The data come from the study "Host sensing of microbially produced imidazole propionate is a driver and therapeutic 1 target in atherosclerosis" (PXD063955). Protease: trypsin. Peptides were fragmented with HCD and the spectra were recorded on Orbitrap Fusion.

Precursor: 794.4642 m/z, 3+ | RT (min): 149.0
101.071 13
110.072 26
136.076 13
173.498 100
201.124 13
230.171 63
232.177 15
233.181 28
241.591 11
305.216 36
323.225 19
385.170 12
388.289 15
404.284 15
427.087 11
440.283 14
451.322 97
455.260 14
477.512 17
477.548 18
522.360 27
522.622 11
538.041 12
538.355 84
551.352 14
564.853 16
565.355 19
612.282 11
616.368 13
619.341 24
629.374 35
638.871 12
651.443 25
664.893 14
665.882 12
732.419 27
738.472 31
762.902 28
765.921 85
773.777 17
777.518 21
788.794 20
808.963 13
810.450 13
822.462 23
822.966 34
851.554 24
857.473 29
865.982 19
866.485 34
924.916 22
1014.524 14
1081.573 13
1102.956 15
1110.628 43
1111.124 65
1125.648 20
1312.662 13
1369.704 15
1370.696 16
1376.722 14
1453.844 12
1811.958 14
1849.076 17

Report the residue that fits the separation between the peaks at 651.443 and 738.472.
The step is 87.029; serine (S) has residue mass 87.032 and matches it.

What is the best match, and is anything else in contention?
[TMTpro]-YK[TMTpro]VEEASDLSISK[TMTpro]
Match confidence: high

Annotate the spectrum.
y1 +K[TMTpro] = 451.322, y2 +S = 538.355, y3 +I = 651.443, y4 +S = 738.472, y5 +L = 851.554, b4++ = 564.853, b5++ +E = 629.374, b6++ +A = 664.893, b8++ +SD = 765.921, b9++ +L = 822.462, b10++ +S = 865.982, b10-NH3++ = 857.473, a1 = 440.283, parent-NH3+++ = 788.794, imm Y = 136.076, cleaved tag = 305.216, b4++ iso1 = 565.355, b9++ iso1 = 822.966, b10++ iso1 = 866.485

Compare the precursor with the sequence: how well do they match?
Taking 794.4630 as the calculated m/z, the error equals +1.5 ppm.

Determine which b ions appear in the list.
b4, b5, b6, b8, b9 and b10.

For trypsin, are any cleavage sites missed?
Missed sites: 1, after K2.